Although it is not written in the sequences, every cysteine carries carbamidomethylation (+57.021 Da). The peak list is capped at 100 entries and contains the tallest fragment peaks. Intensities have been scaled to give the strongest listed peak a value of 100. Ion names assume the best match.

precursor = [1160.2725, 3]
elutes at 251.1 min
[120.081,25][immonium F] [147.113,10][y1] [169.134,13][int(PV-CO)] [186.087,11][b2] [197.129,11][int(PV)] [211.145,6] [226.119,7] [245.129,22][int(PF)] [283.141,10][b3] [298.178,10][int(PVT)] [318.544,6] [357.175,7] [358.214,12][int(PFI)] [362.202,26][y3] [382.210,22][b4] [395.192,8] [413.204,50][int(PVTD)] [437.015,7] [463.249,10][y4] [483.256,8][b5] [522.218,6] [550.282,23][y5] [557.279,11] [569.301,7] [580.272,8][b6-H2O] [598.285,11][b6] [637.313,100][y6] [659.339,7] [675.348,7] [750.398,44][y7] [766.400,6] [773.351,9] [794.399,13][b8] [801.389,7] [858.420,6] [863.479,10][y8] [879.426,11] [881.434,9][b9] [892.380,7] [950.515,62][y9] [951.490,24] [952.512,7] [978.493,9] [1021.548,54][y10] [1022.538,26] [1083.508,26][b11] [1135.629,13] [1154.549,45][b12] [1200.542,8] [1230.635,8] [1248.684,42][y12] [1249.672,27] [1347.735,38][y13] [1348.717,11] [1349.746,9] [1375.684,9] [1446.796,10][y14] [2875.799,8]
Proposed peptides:
  ANPVTDPVSMAAPFIFTSGEVVNLASLISSTNTK (confidence 99%)
Modifications: none | Precursor error: +7.3 ppm | Intensity explained: 72% | Bond coverage: 21 of 33 | Protein's organism: Homo sapiens | Precursor neutral mass: 3477.796 Da

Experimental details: Sample species: Homo sapiens. Experimental condition: material: cell line; strain: SKOV3IP1. Protein digestion was performed with trypsin. Fragmentation: HCD.